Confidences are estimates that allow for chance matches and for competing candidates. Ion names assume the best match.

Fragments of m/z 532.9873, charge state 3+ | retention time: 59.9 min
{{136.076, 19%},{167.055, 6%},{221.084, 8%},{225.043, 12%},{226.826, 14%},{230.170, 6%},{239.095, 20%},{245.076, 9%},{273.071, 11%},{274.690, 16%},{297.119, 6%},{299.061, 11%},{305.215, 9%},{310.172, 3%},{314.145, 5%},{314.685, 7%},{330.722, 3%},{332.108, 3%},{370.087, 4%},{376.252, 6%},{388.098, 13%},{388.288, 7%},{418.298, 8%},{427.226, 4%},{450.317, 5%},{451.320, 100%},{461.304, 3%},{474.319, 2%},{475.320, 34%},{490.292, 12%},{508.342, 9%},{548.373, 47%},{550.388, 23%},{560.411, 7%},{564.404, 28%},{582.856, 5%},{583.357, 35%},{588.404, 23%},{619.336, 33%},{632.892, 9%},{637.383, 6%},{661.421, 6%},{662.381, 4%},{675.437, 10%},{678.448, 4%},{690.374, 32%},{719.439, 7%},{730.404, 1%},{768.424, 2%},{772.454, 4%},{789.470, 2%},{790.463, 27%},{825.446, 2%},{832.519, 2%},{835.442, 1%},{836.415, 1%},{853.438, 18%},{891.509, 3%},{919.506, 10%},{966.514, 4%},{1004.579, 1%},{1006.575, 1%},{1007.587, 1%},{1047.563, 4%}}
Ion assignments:
  305.215 whole tag
  332.108 int. SDE
  418.298 b1
  451.320 y1
  475.320 b2
  550.388 y2
  560.411 a3
  588.404 b3
  661.421 y3-NH3
  675.437 b4
  678.448 y3
  772.454 b5-H2O
  790.463 b5
  891.509 a6
  919.506 b6
  1047.563 b7
Rank 1: [TMTpro]-LGISDEQVK[TMTpro] - 0.99
Modifications: a TMTpro tag on the N-terminus and a TMTpro tag on K9
Elemental formula: C58[13C]14H123N13[15N]4O22
Error: +1.3 ppm
Matched intensity: 37%
Bonds covered: 8 of 8
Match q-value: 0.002
Order not shown by the fragments: none

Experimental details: Enzymatic digestion was performed using trypsin. The instrument in this experiment was Orbitrap Fusion Lumos.